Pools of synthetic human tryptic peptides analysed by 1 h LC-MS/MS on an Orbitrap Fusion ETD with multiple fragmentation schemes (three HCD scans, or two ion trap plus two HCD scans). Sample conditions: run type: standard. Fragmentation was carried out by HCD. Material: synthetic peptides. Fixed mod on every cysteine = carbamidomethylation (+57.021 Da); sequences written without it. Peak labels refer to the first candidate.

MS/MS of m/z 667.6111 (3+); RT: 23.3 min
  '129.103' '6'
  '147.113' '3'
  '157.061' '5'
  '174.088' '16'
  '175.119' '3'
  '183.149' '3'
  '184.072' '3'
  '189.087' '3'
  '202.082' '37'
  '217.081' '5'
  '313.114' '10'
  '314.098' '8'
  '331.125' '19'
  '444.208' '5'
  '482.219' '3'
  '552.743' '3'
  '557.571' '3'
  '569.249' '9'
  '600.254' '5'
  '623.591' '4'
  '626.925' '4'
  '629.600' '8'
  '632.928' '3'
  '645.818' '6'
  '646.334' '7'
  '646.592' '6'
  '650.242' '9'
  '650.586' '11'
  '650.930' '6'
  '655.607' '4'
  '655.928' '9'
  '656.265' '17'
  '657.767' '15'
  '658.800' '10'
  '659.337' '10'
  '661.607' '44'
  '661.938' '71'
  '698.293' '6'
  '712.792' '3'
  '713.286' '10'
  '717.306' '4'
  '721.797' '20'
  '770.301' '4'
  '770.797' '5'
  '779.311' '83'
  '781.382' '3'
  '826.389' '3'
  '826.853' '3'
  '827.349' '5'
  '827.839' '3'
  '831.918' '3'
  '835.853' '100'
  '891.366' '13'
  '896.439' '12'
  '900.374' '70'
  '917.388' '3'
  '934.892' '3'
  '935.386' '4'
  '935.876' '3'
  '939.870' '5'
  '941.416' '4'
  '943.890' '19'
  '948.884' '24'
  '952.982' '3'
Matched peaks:
835.853  y13++
779.311  y12++
661.938  prec-NH3+++
900.374  y14++
661.607  prec-H2O+++
202.082  b2
721.797  y11++
331.125  b3
943.890  y15++
174.088  a2
657.767  y10++
891.366  y14-H2O++
713.286  y11-NH3++
313.114  b3-H2O
569.249  y4
629.600  y15+++
314.098  b3-NH3
698.293  y5
444.208  b4
217.081  internal-SE
770.797  y12-NH3++
827.349  y13-H2O++ iso1
600.254  y9++
941.416  y7
770.301  y12-H2O++
935.386  y15-H2O++ iso1
184.072  b2-H2O
482.219  y3
826.389  y6
712.792  y11-H2O++
934.892  y15-H2O++
175.119  y1
557.571  y13+++
189.087  internal-SE-CO
826.853  y13-H2O++
Proposed peptides:
#1 NSELDQDEEDKESFCR | 99%
Modifications: only the fixed ones
Molecular formula: C79H121N23O36S
Theoretical neutral mass: 1999.8065 Da
Error: +2.5 ppm
Bonds covered: 13 of 15
Precursor neutral mass: 1999.811 Da